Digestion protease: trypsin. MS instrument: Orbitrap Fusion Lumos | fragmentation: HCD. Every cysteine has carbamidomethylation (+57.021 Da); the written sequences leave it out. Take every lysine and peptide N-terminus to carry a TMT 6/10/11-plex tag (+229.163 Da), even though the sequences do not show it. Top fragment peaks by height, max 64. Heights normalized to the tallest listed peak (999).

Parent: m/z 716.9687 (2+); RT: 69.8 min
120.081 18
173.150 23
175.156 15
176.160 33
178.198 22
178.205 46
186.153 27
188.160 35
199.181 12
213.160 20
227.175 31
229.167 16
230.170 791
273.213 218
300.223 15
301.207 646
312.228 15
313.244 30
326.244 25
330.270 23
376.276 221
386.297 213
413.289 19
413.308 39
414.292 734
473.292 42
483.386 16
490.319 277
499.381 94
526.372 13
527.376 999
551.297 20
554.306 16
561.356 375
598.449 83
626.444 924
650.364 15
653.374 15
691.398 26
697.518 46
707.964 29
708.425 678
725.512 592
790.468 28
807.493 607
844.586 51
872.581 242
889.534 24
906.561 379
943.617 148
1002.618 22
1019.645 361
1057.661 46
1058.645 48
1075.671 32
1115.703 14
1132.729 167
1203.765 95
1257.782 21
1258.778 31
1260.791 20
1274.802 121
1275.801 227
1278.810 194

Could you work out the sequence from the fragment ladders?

Converting the precursor at m/z 716.9687 (2+) to neutral mass gives 1431.923 Da.

With water plus a proton (19.018) as the starting point, the y ladder from the C-terminus reads:
y1 376.276: +357.258 = K(+229.16)
y2 490.319: +114.043 = N
y3 561.356: +71.037 = A
y4 708.425: +147.069 = F
y5 807.493: +99.068 = V
y6 906.561: +99.068 = V
y7 1019.645: +113.084 = L/I
y8 1132.729: +113.084 = L/I
What is left from the last y ion to MH+: 300.20 = A with the terminal +229.16

b ladder (N-terminus first), start = proton (1.007):
b1 301.207: +300.200 = A with the terminal +229.16
b2 414.292: +113.085 = L/I
b3 527.376: +113.084 = L/I
b4 626.444: +99.068 = V
b5 725.512: +99.068 = V
b6 872.581: +147.069 = F
b7 943.617: +71.036 = A
b8 1057.661: +114.044 = N
(MH+ - H2O) less the final b ion: 357.26 = K(+229.16)

It matches AILVVFANK, which is 1431.922 Da by calculation. These steps cannot tell L from I.

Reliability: 0.99
Ion assignments:
120.081: Imm-F
199.181: IL-CO internal
213.160: LV internal
227.175: IL internal
230.170: tag ion
273.213: a1
301.207: b1
312.228: LVV internal
326.244: ILV internal
376.276: y1
386.297: a2
414.292: b2
473.292: y2-NH3
490.319: y2
499.381: a3
527.376: b3
561.356: y3
598.449: a4
626.444: b4
691.398: y4-NH3
697.518: a5
707.964: parent-H2O²⁺
708.425: y4
725.512: b5
790.468: y5-NH3
807.493: y5
844.586: a6
872.581: b6
889.534: y6-NH3
906.561: y6
943.617: b7
1002.618: y7-NH3
1019.645: y7
1057.661: b8
1115.703: y8-NH3
1132.729: y8